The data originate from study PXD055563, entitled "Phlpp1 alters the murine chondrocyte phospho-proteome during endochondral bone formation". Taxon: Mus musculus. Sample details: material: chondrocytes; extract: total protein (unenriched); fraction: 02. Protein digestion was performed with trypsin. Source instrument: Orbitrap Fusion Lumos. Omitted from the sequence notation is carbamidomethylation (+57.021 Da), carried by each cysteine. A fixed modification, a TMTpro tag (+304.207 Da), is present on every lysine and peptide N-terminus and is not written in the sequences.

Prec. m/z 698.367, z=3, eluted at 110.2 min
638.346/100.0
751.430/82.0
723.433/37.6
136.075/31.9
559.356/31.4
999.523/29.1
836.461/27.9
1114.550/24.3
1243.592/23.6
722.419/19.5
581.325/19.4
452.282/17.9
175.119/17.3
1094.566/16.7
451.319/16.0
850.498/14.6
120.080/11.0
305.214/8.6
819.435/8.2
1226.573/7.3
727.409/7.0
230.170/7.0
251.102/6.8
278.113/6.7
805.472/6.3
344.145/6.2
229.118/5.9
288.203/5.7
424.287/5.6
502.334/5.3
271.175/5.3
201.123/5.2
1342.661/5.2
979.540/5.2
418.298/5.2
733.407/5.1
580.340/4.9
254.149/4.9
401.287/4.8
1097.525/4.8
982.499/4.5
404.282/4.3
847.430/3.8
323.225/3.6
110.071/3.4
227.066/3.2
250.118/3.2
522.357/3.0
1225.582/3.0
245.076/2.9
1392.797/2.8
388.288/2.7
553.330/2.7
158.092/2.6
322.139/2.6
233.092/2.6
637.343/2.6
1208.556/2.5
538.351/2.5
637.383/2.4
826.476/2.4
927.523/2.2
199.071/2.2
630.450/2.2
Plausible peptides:
  FEGIVEDYNYGTLLR (firm, 99%)
Molecular formula: C90[13C]7H146N20[15N]2O29
Monoisotopic mass: 2092.0802 Da
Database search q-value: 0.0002
Measured neutral mass: 2092.079 Da
Order not fixed by the main ion series: none
Interpreted peaks:
638.346/100.0 b3
751.430/82.0 b4
723.433/37.6 a4
136.075/31.9 immonium Y
559.356/31.4 y5
999.523/29.1 y8
836.461/27.9 y7
1114.550/24.3 y9
1243.592/23.6 y10
722.419/19.5 y6
581.325/19.4 b2
452.282/17.9 b1
175.119/17.3 y1
1094.566/16.7 b7
451.319/16.0 ?
850.498/14.6 b5
120.080/11.0 immonium F
305.214/8.6 whole tag
819.435/8.2 y7-NH3
1226.573/7.3 y10-NH3
727.409/7.0 ?
230.170/7.0 ?
251.102/6.8 ?
278.113/6.7 int(YN)
805.472/6.3 ?
344.145/6.2 int(VED)
229.118/5.9 int(VE)
288.203/5.7 y2
424.287/5.6 a1
502.334/5.3 y4
271.175/5.3 y2-NH3
201.123/5.2 int(VE-CO)
1342.661/5.2 y11
979.540/5.2 b6
418.298/5.2 ?
733.407/5.1 ?
580.340/4.9 ?
254.149/4.9 ?
401.287/4.8 y3
1097.525/4.8 y9-NH3
982.499/4.5 y8-NH3
404.282/4.3 ?
847.430/3.8 ?
323.225/3.6 ?
110.071/3.4 ?
227.066/3.2 int(ED-H2O)
250.118/3.2 int(YN-CO)
522.357/3.0 ?
1225.582/3.0 y10-H2O
245.076/2.9 int(ED)
1392.797/2.8 ?
388.288/2.7 ?
553.330/2.7 a2
158.092/2.6 y1-NH3
322.139/2.6 int(YGT)
233.092/2.6 ?
637.343/2.6 ?
1208.556/2.5 ?
538.351/2.5 ?
637.383/2.4 ?
826.476/2.4 ?
927.523/2.2 ?
199.071/2.2 ?
630.450/2.2 ?